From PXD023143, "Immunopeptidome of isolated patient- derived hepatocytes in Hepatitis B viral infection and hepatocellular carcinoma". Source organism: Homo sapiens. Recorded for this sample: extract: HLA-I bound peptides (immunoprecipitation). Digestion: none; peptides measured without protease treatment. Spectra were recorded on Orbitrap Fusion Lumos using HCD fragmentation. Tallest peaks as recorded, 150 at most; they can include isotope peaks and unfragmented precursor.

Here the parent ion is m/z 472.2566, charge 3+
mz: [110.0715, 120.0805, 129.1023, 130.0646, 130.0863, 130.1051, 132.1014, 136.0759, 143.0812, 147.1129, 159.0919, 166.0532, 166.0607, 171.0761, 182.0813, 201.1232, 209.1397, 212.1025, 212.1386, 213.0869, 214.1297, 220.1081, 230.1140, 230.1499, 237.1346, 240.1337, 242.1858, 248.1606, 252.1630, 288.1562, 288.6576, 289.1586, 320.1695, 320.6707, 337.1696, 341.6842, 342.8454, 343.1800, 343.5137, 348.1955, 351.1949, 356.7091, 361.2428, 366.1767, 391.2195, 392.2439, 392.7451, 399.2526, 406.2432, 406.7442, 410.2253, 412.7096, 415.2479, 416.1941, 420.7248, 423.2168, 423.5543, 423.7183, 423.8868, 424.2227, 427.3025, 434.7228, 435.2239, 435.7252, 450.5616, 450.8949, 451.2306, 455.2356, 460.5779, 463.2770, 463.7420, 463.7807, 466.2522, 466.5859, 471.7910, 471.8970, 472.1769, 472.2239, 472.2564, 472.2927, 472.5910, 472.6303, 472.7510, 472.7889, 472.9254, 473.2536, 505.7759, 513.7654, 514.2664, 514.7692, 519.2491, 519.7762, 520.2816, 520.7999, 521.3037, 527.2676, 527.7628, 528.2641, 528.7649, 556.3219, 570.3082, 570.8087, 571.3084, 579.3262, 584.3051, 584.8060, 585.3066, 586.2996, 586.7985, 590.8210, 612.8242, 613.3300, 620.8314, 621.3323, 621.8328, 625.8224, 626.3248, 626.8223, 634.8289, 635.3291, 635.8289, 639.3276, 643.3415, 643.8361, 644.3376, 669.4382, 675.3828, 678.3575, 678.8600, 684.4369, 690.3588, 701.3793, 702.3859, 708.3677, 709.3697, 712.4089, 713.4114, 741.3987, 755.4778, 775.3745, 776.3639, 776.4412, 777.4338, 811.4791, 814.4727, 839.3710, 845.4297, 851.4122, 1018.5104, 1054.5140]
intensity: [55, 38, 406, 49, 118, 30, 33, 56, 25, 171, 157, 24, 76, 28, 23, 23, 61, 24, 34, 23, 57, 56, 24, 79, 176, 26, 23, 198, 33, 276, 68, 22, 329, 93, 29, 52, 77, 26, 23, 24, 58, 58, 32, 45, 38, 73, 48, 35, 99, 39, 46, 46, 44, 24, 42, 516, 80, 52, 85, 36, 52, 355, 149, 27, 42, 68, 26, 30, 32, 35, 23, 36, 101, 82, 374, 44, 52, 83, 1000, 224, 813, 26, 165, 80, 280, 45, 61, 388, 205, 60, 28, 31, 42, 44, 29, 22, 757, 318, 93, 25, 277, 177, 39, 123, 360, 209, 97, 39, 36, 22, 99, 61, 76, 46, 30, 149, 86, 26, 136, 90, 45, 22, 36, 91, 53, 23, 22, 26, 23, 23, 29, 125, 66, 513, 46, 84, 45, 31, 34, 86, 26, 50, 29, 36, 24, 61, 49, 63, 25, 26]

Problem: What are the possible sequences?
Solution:
1. RRNPDTQWITK, probability 99%

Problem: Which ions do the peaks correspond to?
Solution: 129.10 is y(1)-H2O, 130.09 is y(1)-NH3, 130.11 is y(1)-H2O iso1, 147.11 is y(1), 159.09 is imm. W, 214.13 is b(3)^2+, 230.15 is y(2)-H2O, 248.16 is y(2), 320.17 is b(5)^2+, 320.67 is b(5)^2+ iso1, 361.24 is y(3), 410.23 is b(3)-NH3, 416.19 is int(TQW), 434.72 is b(7)^2+, 435.22 is b(7)^2+ iso1, 435.73 is b(7)^2+ iso2, 466.25 is p-H2O^3+, 466.59 is p-H2O^3+ iso1, 472.26 is p^3+, 472.59 is p^3+ iso1, 519.25 is b(8)-NH3^2+, 527.76 is b(8)^2+, 528.26 is b(8)^2+ iso1, 528.76 is b(8)^2+ iso2, 584.31 is b(9)^2+, 584.81 is b(9)^2+ iso1, 585.31 is b(9)^2+ iso2, 620.83 is y(10)-H2O^2+, 621.33 is y(10)-H2O^2+ iso1, 621.83 is y(10)-H2O^2+ iso2, 625.82 is b(10)-H2O^2+, 626.32 is b(10)-H2O^2+ iso1, 626.82 is b(10)-H2O^2+ iso2, 634.83 is b(10)^2+, 635.33 is b(10)^2+ iso1, 635.83 is b(10)^2+ iso2, 639.33 is b(5), 675.38 is y(5), 851.41 is b(7)-NH3, 1054.51 is b(8)

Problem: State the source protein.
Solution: Large ribosomal subunit protein eL15 (RPL15, P61313), residues 143 to 153.